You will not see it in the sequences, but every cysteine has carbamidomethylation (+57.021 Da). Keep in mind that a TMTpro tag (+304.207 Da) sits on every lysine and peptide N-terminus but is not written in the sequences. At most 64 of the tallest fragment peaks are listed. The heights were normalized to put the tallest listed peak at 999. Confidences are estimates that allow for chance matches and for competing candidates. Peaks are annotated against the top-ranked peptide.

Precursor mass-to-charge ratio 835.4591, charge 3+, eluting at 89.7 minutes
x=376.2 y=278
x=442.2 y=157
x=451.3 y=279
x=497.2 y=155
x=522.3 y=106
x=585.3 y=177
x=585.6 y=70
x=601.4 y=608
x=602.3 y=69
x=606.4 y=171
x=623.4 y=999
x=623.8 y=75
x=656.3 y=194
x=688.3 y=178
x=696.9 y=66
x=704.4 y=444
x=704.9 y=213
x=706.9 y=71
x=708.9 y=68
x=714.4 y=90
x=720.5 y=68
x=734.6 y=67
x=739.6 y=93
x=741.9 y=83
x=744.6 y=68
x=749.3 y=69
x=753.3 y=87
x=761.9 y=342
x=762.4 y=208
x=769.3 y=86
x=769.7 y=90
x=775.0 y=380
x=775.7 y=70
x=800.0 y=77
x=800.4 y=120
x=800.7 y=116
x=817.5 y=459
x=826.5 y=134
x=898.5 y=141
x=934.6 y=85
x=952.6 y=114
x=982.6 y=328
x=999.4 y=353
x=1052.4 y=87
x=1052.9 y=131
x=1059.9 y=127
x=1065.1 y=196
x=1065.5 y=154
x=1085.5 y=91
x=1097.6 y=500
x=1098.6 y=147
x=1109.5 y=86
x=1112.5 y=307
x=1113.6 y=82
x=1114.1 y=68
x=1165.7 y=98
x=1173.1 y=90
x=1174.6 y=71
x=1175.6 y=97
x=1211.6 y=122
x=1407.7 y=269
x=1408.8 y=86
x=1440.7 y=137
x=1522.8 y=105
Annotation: 376.2 [b1+], 442.2 [b6++], 585.3 [y4+], 601.4 [b3+], 602.3 [b3+ M+1], 606.4 [y10++], 656.3 [y5+], 696.9 [b11++], 704.4 [y12++], 744.6 [b12-H2O++], 761.9 [y13++], 769.3 [y6+], 826.5 [b5+], 898.5 [y7+], 952.6 [y17++], 982.6 [b7+], 999.4 [y8+], 1065.1 [y19++], 1085.5 [b18++], 1097.6 [b8+], 1098.6 [b8+ M+1], 1112.5 [y9+], 1113.6 [y9+ M+1], 1165.7 [b19++], 1211.6 [y10+], 1407.7 [y12+], 1408.8 [y12+ M+1], 1522.8 [y13+]
Sequence: APQPQGVDPVVLTELAHLCR [0.99]
PTMs: only the fixed ones; Elemental formula: C104[13C]7H183N29[15N]2O32S; Theoretical neutral mass: 2503.3542 Da; Precursor mass error: +0.5 ppm; Matched intensity: 51%; Bond coverage: 15 of 19; Species: Streptomyces formicae; Measured neutral mass: 2503.355 Da; Order not shown by the fragments: P2-Q3, P4-Q5, P9-V10, H17-L18

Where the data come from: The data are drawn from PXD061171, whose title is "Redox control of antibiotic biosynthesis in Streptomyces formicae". Organism of origin: Streptomyces formicae. Peptides were generated by digestion with trypsin. The peptide ions were fragmented by CID; the mass spectrometer was Orbitrap Eclipse. Fragment masses are of low resolution, good to about 0.5 m/z.